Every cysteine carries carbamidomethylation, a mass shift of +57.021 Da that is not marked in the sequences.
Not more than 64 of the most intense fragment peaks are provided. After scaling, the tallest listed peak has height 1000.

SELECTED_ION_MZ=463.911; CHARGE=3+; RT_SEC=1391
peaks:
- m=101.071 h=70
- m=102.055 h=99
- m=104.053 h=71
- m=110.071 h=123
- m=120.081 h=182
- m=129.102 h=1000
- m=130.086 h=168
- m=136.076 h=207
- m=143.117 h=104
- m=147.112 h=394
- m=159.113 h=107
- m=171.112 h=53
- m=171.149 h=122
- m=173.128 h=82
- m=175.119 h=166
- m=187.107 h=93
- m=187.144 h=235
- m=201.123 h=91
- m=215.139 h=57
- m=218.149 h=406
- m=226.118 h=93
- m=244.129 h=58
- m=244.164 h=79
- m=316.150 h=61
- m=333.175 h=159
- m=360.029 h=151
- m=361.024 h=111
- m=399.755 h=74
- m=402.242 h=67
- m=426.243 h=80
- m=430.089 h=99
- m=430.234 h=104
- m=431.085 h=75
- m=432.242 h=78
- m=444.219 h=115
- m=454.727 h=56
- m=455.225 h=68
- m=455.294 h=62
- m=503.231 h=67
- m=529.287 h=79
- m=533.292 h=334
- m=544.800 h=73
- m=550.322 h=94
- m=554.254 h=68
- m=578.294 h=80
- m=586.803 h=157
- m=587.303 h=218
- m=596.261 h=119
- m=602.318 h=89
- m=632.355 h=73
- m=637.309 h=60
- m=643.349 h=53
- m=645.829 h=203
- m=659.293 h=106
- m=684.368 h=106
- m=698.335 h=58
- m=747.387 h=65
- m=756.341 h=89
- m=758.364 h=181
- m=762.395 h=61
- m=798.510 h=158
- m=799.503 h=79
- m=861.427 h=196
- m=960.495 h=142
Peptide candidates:
* VSDKVNDVTVDAK | 99%
PTMs: none; Formula: C58H100N16O23; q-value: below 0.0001; Precursor neutral mass: 1388.711 Da
Fragment assignments: 129.102 [y1-H2O] | 218.149 [y2] | 147.112 [y1] | 533.292 [y5] | 645.829 [y12(2+)] | 861.427 [y8] | 758.364 [b7] | 130.086 [y1-NH3] | 333.175 [y3] | 960.495 [y9] | 159.113 [a2] | 430.234 [b4] | 187.107 [b2] | 201.123 [y2-NH3] | 602.318 [y11(2+)] | 529.287 [b10(2+)] | 432.242 [y4] | 632.355 [y6] | 544.800 [y10(2+)] | 747.387 [y7] | 316.150 [y3-NH3] | 637.309 [y12-NH3(2+)] | 643.349 [b6]

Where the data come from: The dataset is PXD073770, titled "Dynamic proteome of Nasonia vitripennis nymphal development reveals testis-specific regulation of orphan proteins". Sample organism: Nasonia vitripennis. Enzymatic digestion was performed using trypsin. Mass spectrometer: Q Exactive HF.